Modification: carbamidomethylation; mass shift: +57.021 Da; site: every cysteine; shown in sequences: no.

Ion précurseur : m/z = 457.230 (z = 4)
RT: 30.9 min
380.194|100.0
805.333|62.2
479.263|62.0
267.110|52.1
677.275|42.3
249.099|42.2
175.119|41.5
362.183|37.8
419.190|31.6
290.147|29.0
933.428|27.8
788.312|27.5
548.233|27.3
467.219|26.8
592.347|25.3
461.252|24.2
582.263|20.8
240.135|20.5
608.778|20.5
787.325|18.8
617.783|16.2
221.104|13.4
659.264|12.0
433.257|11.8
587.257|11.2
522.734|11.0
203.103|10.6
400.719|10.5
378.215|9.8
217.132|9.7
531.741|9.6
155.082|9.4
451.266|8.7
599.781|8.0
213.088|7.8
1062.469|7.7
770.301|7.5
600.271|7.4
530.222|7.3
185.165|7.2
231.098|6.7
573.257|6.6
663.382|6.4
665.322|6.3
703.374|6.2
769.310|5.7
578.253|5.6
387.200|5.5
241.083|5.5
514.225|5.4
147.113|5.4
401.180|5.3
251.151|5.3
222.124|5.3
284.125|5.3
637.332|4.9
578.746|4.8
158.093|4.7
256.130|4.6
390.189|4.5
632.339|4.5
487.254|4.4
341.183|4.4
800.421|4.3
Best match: EHLVLATEKQEEEDR
P(correct): 0.99
Lower-ranked matches: none in contention
Formula: C76H124N22O30
Calculated monoisotopic mass: 1824.8854 Da
Matched intensity: 82%
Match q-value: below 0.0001
Protein: Angiotensinogen (AGT, A0A6J2D9B9)
Organism: Zalophus californianus
Peak annotations: 175.119 -> y1; 290.147 -> y2; 419.190 -> y3; 548.233 -> y4; 677.275 -> y5; 805.333 -> y6; 933.428 -> y7; 467.219 -> y7++; 1062.469 -> y8; 531.741 -> y8++; 582.263 -> y9++; 617.783 -> y10++; 267.110 -> b2; 380.194 -> b3; 479.263 -> b4; 240.135 -> b4++; 592.347 -> b5; 663.382 -> b6; 158.093 -> y1-NH3; 401.180 -> y3-H2O; 530.222 -> y4-H2O; 659.264 -> y5-H2O; 787.325 -> y6-H2O; 788.312 -> y6-NH3; 522.734 -> y8-H2O++; 573.257 -> y9-H2O++; 608.778 -> y10-H2O++; 665.322 -> y11-H2O++; 249.099 -> b2-H2O; 362.183 -> b3-H2O; 461.252 -> b4-H2O; 451.266 -> a4; 203.103 -> internal TE-CO; 213.088 -> internal TE-H2O; 231.098 -> internal TE; 251.151 -> internal HL; 487.254 -> internal TEKQ

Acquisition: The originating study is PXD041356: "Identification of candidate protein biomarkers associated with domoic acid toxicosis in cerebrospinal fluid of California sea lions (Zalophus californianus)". The sample was prepared from Zalophus californianus. Proteomics of cerebrospinal fluid from stranded California sea lions to find candidate biomarkers of domoic acid toxicosis. Animals were grouped as acute toxicosis (n=8), chronic toxicosis (n=19) or no toxicosis (n=13), with 40 post-mortem CSF samples analysed label-free. Post-mortem CSF (100 µg protein) lysed in SDS/TEAB, reduced with DTT, alkylated with chloroacetamide, S-Trap trypsin digestion, C18 cleanup; nano-LC C18 65 min gradient on Orbitrap Fusion Lumos, positive mode, DDA with HCD. Recorded for this sample: material: cerebrospinal fluid; setting: stranded animals in rehabilitation, collected post-mortem. The proteins had been digested by trypsin. The experiment used Orbitrap Fusion Lumos as its mass spectrometer.